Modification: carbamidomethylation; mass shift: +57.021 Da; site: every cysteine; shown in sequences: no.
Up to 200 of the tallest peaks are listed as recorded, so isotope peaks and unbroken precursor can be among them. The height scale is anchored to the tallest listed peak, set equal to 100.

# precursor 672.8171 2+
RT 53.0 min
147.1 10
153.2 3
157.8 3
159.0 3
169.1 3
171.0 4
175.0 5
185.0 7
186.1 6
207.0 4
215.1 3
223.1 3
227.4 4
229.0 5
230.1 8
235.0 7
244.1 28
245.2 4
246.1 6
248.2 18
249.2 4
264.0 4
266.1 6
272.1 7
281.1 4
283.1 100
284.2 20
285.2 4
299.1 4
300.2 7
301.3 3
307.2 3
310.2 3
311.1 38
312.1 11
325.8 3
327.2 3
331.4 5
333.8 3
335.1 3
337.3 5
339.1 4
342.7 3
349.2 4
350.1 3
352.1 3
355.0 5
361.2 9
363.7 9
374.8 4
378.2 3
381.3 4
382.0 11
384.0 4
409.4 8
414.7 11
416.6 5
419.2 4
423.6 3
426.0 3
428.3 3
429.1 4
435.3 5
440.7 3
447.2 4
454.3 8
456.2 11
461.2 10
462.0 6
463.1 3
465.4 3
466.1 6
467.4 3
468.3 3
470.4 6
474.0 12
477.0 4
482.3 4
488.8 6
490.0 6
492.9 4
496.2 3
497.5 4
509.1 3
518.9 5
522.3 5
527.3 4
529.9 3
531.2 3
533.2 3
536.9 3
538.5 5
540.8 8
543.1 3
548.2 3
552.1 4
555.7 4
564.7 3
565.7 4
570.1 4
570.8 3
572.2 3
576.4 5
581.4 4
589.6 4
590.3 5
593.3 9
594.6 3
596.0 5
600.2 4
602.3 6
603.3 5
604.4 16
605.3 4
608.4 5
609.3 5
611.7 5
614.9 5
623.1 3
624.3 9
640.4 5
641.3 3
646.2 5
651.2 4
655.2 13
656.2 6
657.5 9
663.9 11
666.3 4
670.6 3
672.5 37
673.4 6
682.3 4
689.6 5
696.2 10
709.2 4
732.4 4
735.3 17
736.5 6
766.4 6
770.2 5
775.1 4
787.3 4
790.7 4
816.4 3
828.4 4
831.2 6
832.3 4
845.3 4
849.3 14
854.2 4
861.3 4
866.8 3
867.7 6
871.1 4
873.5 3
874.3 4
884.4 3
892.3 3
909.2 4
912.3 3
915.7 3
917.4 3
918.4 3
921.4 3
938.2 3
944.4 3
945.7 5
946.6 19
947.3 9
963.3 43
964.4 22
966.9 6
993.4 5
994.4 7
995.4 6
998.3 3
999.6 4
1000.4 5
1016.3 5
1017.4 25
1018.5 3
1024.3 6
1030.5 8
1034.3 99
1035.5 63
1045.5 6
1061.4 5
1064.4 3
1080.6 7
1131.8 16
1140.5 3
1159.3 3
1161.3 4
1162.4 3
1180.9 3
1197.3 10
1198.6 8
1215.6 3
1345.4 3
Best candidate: FYANNMNELTK
Confidence: confident, 99%
Modifications: none | Chemical formula: C59H89N15O19S | Calculated monoisotopic mass: 1343.6180 Da | Cleavages seen: 9 of 10 | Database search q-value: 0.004 | Species: Filifactor alocis | Order not fixed by the main ion series: N7-E8
Annotated peaks: 147.1: y1; 248.2: y2; 361.2: y3; 604.4: y5; 735.3: y6; 849.3: y7; 963.3: y8; 1034.3: y9; 1197.3: y10; 311.1: b2; 382.0: b3; 496.2: b4; 1017.4: y9-NH3; 283.1: a2; 663.9: precursor-H2O(2+); 605.3: y5+i; 964.4: y8+i; 1018.5: y9-NH3+i; 1035.5: y9+i

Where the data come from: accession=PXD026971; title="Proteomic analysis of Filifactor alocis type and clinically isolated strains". The sample material stems from Filifactor alocis. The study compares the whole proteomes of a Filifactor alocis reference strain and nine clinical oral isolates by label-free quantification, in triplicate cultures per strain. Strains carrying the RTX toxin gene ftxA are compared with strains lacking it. Conditions of this sample: material: cells; medium: fastidious anaerobe agar; time: 3 days; extract: tryptic digest (PreOmics iST). Proteins were subjected to digestion with trypsin. Spectra were acquired by HCD fragmentation; the instrument was Orbitrap Fusion. The fragment scans are low resolution (about ±0.5 m/z).